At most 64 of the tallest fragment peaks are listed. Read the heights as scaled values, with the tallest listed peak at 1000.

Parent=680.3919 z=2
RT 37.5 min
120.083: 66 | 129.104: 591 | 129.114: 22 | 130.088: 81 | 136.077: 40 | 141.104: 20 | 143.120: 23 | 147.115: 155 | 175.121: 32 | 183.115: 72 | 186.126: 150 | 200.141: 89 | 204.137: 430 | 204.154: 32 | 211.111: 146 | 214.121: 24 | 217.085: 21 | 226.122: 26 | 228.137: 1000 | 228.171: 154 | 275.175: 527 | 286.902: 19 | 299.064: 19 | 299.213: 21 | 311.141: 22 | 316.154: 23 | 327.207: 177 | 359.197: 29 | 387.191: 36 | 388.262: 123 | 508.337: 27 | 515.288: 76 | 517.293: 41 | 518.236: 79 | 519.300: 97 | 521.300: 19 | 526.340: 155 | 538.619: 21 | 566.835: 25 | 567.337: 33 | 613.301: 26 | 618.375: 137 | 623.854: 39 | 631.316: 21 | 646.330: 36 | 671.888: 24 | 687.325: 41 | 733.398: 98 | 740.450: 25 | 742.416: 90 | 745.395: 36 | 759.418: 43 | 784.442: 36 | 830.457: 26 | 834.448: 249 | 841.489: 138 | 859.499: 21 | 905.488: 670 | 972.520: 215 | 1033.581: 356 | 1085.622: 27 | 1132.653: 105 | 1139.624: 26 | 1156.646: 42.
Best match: GIKRATDVMIAGK
Assignment confidence: fairly confident, 90%
Modifications: none
Elemental formula: C58H106N18O17S
Mass error: -0.9 ppm
Intensity explained: 58%
Backbone bonds with an ion: 10 of 12
Protein match: Adenosylhomocysteinase (AHCY, P23526)
Residues: 202-214
Organism: Homo sapiens
Observed mass: 1358.769 Da
Explained peaks:
120.083: 66 <none> | 129.104: 591 <y1-H2O> | 129.114: 22 <immonium R> | 130.088: 81 <y1-NH3> | 136.077: 40 <none> | 141.104: 20 <none> | 143.120: 23 <a2> | 147.115: 155 <y1> | 175.121: 32 <none> | 183.115: 72 <none> | 186.126: 150 <y2-H2O> | 200.141: 89 <none> | 204.137: 430 <y2> | 204.154: 32 <none> | 211.111: 146 <none> | 214.121: 24 <none> | 217.085: 21 <internal-TD> | 226.122: 26 <none> | 228.137: 1000 <none> | 228.171: 154 <none> | 275.175: 527 <y3> | 286.902: 19 <none> | 299.064: 19 <none> | 299.213: 21 <b3> | 311.141: 22 <none> | 316.154: 23 <internal-TDV> | 327.207: 177 <none> | 359.197: 29 <none> | 387.191: 36 <internal-ATDV> | 388.262: 123 <y4> | 508.337: 27 <b5-H2O> | 515.288: 76 <none> | 517.293: 41 <none> | 518.236: 79 <none> | 519.300: 97 <y5> | 521.300: 19 <none> | 526.340: 155 <b5> | 538.619: 21 <none> | 566.835: 25 <none> | 567.337: 33 <none> | 613.301: 26 <none> | 618.375: 137 <y6> | 623.854: 39 <none> | 631.316: 21 <none> | 646.330: 36 <none> | 671.888: 24 <precursor-NH3 2+> | 687.325: 41 <none> | 733.398: 98 <y7> | 740.450: 25 <none> | 742.416: 90 <b7> | 745.395: 36 <none> | 759.418: 43 <none> | 784.442: 36 <none> | 830.457: 26 <none> | 834.448: 249 <y8> | 841.489: 138 <b8> | 859.499: 21 <none> | 905.488: 670 <y9> | 972.520: 215 <b9> | 1033.581: 356 <none> | 1085.622: 27 <b10> | 1132.653: 105 <none> | 1139.624: 26 <b11-NH3> | 1156.646: 42 <b11>.

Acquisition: The origin of the sample is Homo sapiens. The fragments were produced by HCD.